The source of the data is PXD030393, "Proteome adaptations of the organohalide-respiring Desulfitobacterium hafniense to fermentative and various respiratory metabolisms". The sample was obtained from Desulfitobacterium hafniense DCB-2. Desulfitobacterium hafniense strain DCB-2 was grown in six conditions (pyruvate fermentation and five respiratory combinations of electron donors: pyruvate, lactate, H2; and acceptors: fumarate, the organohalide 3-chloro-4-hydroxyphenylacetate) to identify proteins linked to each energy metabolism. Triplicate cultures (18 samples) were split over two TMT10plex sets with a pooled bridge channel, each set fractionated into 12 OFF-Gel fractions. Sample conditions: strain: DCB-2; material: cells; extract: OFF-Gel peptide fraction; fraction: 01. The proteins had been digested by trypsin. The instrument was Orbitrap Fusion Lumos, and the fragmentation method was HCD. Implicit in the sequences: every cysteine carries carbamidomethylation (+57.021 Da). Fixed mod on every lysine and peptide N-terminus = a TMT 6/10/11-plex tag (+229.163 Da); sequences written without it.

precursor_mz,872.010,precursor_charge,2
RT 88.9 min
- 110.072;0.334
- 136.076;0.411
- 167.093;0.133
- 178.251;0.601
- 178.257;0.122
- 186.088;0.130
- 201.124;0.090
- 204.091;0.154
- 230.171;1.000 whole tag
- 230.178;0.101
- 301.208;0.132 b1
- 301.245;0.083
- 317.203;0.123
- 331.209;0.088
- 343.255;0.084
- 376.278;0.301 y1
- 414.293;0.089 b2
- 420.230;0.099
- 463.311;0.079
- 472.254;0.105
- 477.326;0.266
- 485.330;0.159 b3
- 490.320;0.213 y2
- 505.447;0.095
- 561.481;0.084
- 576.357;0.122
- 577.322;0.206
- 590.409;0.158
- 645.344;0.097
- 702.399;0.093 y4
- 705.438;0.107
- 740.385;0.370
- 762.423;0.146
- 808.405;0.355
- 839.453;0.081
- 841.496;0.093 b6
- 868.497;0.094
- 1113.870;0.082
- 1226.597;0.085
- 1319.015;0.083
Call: ALALENISPDNK
Confidence: 0.90
Elemental formula: C71[13C]8H133N17[15N]2O24
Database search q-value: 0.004
Protein match: Tetratricopeptide TPR_2 repeat protein (Dhaf_4917, B8G0H5)
Protein's organism: Desulfitobacterium hafniense